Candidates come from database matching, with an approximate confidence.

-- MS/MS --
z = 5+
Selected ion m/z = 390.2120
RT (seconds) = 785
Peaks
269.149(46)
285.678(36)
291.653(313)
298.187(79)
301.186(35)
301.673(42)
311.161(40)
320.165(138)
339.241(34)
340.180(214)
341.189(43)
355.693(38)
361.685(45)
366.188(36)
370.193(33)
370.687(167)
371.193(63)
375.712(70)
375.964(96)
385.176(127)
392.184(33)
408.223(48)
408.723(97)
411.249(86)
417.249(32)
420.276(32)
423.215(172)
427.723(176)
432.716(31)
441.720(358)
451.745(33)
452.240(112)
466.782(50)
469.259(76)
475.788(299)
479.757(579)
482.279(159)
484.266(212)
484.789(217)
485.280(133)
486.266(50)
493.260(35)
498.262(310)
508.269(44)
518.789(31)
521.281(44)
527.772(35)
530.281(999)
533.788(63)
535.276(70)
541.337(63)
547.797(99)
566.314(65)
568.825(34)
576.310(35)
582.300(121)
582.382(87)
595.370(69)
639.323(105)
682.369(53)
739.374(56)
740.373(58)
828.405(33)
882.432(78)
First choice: ATHHHQGLIVITGPSGHGK
Assignment confidence: 0.90
Runners-up: -
Modified residues: none; Molecular formula: C85H135N29O24; Theoretical neutral mass: 1946.0235 Da; Error: +0.1 ppm; Backbone bonds with an ion: 8 of 18; Source protein: Twitching motility protein (MXAN_6705, Q1CXQ1); Residues: 309-327; Protein's organism: Myxococcus xanthus; Residues the ladder does not order: A1-G7, P14-G16, H17-K19
Interpreted peaks:
- y6++, 291.65
- y7-H2O++, 311.16
- y7++, 320.17
- y3, 341.19
- y8-H2O++, 361.69
- y8++, 370.69
- b7++, 385.18
- b8-H2O++, 432.72
- b8++, 441.72
- b9++, 498.26
- b10++, 547.80
- y6, 582.30
- y7, 639.32
- y8, 740.37
- b8, 882.43

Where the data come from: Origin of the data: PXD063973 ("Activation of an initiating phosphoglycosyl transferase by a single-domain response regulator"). organism=Myxococcus xanthus DK 1622. Digestion: trypsin. Precursors were fragmented using HCD; instrument: Orbitrap Exploris 480.